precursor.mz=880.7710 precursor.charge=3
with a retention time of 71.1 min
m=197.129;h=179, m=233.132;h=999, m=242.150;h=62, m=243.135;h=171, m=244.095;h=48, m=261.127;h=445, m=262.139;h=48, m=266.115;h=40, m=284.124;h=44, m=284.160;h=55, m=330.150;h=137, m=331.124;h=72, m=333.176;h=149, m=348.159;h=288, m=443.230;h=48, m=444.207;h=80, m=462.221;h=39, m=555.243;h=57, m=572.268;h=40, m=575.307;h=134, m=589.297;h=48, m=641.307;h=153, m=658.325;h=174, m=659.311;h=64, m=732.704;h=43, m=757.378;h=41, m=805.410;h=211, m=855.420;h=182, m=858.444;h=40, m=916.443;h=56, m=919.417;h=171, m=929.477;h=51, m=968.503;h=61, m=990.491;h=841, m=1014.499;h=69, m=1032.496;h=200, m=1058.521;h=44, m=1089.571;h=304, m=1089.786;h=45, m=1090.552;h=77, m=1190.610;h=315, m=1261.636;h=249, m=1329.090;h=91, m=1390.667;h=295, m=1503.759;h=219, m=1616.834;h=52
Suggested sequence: M(ox)ISLQSDQLLE(cam)ATVGQFMIEADK 40%; M(ox)ISLQSDQLLEATVGQFM(cam)IEADK 25%; none of these 35%
Same sequence; the site is what is uncertain.
Neutral mass: 2639.291 Da
Interpreted peaks (top candidate):
m/z 197.13: b2-CH4SO
m/z 233.13: a2
m/z 242.15: int(LQ)
m/z 243.14: int(IE)
m/z 244.10: int(DQ)
m/z 261.13: b2
m/z 262.14: y2
m/z 284.16: b3-CH4SO
m/z 330.15: b3-H2O
m/z 331.12: int(QSD)
m/z 333.18: y3
m/z 348.16: b3
m/z 443.23: b4-H2O
m/z 444.21: y4-H2O
m/z 462.22: y4
m/z 572.27: b5-NH3
m/z 575.31: y5
m/z 589.30: b5
m/z 658.33: b6-H2O
m/z 659.31: b6-NH3
m/z 855.42: b8-CH4SO
m/z 919.42: b8
m/z 968.50: b9-CH4SO
m/z 1014.50: b9-H2O
m/z 1032.50: b9
m/z 1090.55: y19 2+
m/z 1190.61: y21 2+
m/z 1503.76: b13

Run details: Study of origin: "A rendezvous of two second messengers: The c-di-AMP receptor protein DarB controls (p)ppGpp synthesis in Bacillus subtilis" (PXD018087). The sample was obtained from Bacillus subtilis subsp. subtilis str. 168. Sample details: strain: 168; material: affinity pull-down eluate; extract: SDS-PAGE gel band, in-gel trypsin digest. Peptides were produced with trypsin as the protease. The peptide ions were fragmented by HCD.